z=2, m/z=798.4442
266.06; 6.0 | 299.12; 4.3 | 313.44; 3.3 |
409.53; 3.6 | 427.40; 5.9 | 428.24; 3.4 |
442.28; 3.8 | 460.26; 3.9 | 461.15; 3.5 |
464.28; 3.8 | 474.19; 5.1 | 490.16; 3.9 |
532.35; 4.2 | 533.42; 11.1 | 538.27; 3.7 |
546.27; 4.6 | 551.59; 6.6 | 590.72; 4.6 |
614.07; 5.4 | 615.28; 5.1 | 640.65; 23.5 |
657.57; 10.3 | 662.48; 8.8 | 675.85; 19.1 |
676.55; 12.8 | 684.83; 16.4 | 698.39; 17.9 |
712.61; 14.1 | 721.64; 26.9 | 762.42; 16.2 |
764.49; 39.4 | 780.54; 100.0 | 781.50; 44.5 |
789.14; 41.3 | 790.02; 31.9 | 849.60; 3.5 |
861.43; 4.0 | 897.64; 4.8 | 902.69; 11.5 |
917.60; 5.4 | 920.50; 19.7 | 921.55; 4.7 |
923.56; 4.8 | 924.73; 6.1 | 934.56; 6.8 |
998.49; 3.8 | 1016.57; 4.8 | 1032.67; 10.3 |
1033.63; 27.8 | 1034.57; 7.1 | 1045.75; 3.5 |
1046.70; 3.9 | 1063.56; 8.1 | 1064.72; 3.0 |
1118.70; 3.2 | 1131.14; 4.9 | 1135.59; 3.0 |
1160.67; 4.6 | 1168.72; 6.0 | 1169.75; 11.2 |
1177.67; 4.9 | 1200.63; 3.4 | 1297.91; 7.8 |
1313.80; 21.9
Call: LNAQK(+8.01)LEEENK(+8.01)QK(+8.01) 99%
Modified residues: a heavy SILAC label on K5, a heavy SILAC label on K11 and a heavy SILAC label on K13 | Formula: C48[13C]18H114N14[15N]6O24 | Share of listed intensity explained: 44% | Bond coverage: 10 of 12 | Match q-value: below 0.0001 | From protein: ATP synthase subunit b (atpF, A6QIV1) | Position in protein: 66-78 | Organism: Staphylococcus aureus
Peak annotations:
299.12  b3
427.40  b4
533.42  y4
640.65  y10-H2O^2
657.57  b11^2
662.48  y5
676.55  b6
684.83  y11^2
712.61  b12-H2O^2
721.64  b12^2
789.14  prec-H2O^2
917.60  b8-NH3
920.50  y7
921.55  y7+i
934.56  b8
1016.57  y8-NH3
1033.63  y8
1034.57  y8+i
1045.75  b9-H2O
1046.70  b9-NH3
1063.56  b9
1064.72  b9+i
1160.67  b10-NH3
1169.75  y9
1177.67  b10
1297.91  y10
1313.80  b11

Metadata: Sample organism: Staphylococcus aureus subsp. aureus str. Newman. The sample: strain: Newman; material: cells; medium: chemically defined medium without methionine; treatment: methionine addition after methionine deprivation; dose: 10 mM methionine. Digestion of the proteins employed trypsin. Fragment tolerance: 0.5 m/z.